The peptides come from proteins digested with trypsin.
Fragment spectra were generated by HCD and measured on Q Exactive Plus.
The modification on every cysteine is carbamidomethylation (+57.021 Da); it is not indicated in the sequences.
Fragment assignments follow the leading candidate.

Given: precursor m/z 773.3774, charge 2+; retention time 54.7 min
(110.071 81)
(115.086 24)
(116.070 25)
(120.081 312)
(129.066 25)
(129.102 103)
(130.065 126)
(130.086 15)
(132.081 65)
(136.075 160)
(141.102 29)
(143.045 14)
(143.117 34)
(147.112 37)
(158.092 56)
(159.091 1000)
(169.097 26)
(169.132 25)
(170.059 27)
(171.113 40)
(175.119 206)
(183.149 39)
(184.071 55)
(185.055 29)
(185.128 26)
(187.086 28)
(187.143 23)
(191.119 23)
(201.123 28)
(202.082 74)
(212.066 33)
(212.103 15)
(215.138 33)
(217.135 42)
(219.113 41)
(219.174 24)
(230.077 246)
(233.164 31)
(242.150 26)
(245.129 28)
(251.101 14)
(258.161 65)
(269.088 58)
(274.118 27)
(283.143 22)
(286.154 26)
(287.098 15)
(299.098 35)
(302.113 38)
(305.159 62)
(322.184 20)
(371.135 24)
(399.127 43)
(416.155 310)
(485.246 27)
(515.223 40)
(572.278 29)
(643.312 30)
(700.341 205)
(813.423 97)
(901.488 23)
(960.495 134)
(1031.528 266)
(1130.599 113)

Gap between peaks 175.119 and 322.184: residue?
The interval measures 147.065 and matches phenylalanine (F), residue mass 147.068.

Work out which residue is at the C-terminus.
Arginine (R).

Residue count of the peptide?
Residue count: 13.

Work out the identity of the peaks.
159.091 is immonium W; 120.081 is immonium F; 416.155 is b3; 1031.528 is y9; 230.077 is b2; 175.119 is y1; 700.341 is y6; 136.075 is immonium Y; 960.495 is y8; 1130.599 is y10; 813.423 is y7; 202.082 is a2; 258.161 is int WV-CO; 305.159 is y2-NH3; 158.092 is y1-NH3; 399.127 is b3-NH3; 219.113 is int AF; 171.113 is int VA; 515.223 is b4; 302.113 is int DW; 143.117 is int VA-CO; 212.066 is b2-H2O; 643.312 is y5; 572.278 is y4; 274.118 is int DW-CO; 485.246 is y3; 242.150 is int LGA; 286.154 is int WV; 129.066 is int GA; 191.119 is int AF-CO; 322.184 is y2; 251.101 is int SY

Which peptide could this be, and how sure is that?
NDWVAFLGASYFR, 99%